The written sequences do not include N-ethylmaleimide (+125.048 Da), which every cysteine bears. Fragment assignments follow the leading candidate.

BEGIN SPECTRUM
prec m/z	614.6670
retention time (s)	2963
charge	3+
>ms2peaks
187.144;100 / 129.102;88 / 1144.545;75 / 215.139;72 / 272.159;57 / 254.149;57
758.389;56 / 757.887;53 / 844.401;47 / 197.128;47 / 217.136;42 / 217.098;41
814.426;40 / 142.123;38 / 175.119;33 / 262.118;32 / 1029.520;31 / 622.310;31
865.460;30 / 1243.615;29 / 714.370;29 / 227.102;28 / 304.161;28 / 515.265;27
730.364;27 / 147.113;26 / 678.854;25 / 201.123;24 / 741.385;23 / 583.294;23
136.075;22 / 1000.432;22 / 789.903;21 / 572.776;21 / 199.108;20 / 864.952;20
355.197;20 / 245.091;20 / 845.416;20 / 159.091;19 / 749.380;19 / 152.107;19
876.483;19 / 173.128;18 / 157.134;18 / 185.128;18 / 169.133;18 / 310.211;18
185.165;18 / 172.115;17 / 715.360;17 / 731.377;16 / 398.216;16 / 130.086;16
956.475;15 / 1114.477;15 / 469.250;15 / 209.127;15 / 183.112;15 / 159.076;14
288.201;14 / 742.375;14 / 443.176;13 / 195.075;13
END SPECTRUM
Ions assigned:
y(1) 147.113
y(4) 398.216
y(5) 469.250
y(6) 583.294
y(7) 730.364
y(8) 844.401
y(10) 1029.520
y(10)^2+ 515.265
y(11) 1144.545
y(11)^2+ 572.776
y(12) 1243.615
y(12)^2+ 622.310
y(13)^2+ 678.854
y(14)^2+ 714.370
y(15)^2+ 757.887
y(16)^2+ 814.426
y(17)^2+ 864.952
b(2) 215.139
y(1)-H2O 129.102
y(1)-NH3 130.086
y(15)-NH3^2+ 749.380
b(2)-H2O 197.128
b(3)-H2O 310.211
a(2) 187.144
internal AL-CO 157.134
internal SA 159.076
internal LS-CO 173.128
internal LS-H2O 183.112
internal AL 185.128
internal LS 201.123
internal LSA-H2O 254.149
internal NF 262.118
internal LSA 272.159
y(15)^2+ 13C 758.389
y(17)^2+ 13C 865.460
Shortlist:
* LTLSALVDGKNFNAGGHK	0.99
Elemental formula: C81H132N24O25; Share of listed intensity explained: 67%; Protein match: Non-selective voltage-gated ion channel VDAC3 (Vdac3, Q9R1Z0); Position in protein: 257-274; Organism: Rattus norvegicus; Stretches of unproven order: G9-K10, G15-H17

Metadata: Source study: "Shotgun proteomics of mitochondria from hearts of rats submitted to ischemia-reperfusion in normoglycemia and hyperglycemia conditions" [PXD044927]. Origin (species): Rattus norvegicus. The sample: material: cardiac mitochondria; treatment: ex vivo ischemia-reperfusion; medium: hyperglycemic Krebs-Henseleit buffer. Cleaved with trypsin. Instrument used: Q Exactive HF.